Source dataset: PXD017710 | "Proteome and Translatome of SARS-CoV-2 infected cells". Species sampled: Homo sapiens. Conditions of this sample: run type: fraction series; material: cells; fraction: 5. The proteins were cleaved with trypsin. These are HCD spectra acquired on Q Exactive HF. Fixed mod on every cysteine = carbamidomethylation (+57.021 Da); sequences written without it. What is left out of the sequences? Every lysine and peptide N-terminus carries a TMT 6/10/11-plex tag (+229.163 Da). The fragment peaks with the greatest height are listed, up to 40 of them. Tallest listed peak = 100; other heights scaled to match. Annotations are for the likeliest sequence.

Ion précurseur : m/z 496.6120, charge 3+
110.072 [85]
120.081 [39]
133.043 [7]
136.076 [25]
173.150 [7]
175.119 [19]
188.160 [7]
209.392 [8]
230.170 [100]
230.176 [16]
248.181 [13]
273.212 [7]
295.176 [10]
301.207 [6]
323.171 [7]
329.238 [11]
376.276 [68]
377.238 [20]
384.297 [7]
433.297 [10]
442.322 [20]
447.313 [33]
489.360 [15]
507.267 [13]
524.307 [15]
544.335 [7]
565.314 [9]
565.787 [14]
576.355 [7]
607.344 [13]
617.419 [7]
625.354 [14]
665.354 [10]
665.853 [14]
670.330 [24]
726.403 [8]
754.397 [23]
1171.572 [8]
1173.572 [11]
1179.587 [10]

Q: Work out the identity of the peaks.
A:
376.276  y1 +K
447.313  y2 +A
576.355  y3 +E
377.238  b1 +F
524.307  b2 +F
625.354  b3 +T
754.397  b4 +E
607.344  b3-H2O
726.403  a4
120.081  immonium F
230.170  intact tag

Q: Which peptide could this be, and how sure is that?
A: FFTEASEAK
Probability: 99%

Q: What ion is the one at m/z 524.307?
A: m/z: 524.307 | Ion: b2 | Description: the first 2 residues (FF), charge 1+

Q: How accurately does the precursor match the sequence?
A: Computed m/z 496.6097, giving +4.6 ppm error.

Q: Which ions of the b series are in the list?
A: b1, b2, b3 and b4.

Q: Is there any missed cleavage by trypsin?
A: None present.